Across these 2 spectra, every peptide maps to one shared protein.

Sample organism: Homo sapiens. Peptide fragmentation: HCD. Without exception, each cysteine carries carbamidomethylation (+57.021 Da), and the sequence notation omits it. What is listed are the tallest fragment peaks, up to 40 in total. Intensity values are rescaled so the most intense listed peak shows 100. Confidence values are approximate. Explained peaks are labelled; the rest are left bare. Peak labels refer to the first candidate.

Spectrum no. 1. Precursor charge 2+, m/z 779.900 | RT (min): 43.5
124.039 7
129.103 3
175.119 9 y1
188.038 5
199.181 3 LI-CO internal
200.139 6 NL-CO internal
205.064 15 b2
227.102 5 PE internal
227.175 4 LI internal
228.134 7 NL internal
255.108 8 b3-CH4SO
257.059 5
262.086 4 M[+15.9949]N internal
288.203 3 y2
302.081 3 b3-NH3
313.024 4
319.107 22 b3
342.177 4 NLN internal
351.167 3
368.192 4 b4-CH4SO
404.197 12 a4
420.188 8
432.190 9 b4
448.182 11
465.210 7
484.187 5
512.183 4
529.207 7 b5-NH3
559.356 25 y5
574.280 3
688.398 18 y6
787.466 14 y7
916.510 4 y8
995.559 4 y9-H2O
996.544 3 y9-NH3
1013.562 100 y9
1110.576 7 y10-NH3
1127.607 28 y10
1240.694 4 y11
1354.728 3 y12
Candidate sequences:
#1 GM[+15.9949]NLNPEVEGTLIR | near certain, 99%

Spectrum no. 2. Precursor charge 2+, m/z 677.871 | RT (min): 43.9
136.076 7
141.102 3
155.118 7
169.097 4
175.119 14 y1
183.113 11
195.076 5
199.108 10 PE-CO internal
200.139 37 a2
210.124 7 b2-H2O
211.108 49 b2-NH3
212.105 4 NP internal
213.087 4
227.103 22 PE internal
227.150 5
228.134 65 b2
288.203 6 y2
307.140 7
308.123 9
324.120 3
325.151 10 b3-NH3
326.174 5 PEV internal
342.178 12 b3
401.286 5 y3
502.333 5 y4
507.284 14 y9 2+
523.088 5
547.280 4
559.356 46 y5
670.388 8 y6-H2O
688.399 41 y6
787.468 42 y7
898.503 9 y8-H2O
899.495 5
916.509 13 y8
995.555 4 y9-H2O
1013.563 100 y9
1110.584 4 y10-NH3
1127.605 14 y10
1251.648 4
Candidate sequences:
#1 NLNPEVEGTLIR | near certain, 99%

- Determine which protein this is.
  Ribosome-recycling factor, mitochondrial (MRRF, Q96E11).

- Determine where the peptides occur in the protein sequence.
  GMNLNPEVEGTLIR (166-179), NLNPEVEGTLIR (168-179).

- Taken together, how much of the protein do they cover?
  5% of the sequence (14 out of 262 residues).